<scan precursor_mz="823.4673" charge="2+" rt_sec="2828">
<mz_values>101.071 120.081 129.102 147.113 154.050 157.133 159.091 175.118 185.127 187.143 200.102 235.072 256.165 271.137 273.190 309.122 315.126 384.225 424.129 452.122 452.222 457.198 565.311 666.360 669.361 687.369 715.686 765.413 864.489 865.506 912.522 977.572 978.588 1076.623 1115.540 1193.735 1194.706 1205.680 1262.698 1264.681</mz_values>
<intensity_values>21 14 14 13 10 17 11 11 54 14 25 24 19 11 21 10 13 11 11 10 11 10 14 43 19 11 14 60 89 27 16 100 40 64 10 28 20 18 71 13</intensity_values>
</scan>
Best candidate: LAAQGEVIVVTLNYR
Posterior probability: 99%
Next best: none found
Modified residues: none
Elemental formula: C74H124N20O22
Calculated mass: 1644.9199 Da
Precursor mass error: +0.1 ppm
Bond coverage: 12 of 14
Source protein: Para-nitrobenzyl esterase (pnbA, P37967)
Order not fixed by the main ion series: L1-A2, N13-Y14
Assignments: 101.071 -> imm(Q); 157.133 -> a2; 175.118 -> y1; 185.127 -> b2; 200.102 -> internal AQ; 256.165 -> b3; 271.137 -> internal AAQ; 315.126 -> internal QGE; 384.225 -> b4; 452.222 -> y3; 565.311 -> y4; 666.360 -> y5; 669.361 -> b7; 687.369 -> y12-17^2; 765.413 -> y6; 864.489 -> y7; 977.572 -> y8; 1076.623 -> y9; 1194.706 -> b12; 1205.680 -> y10; 1262.698 -> y11

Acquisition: Biological source: Bacillus subtilis. The sample: strain: NCIB3610. Digest: trypsin. Run on Q Exactive.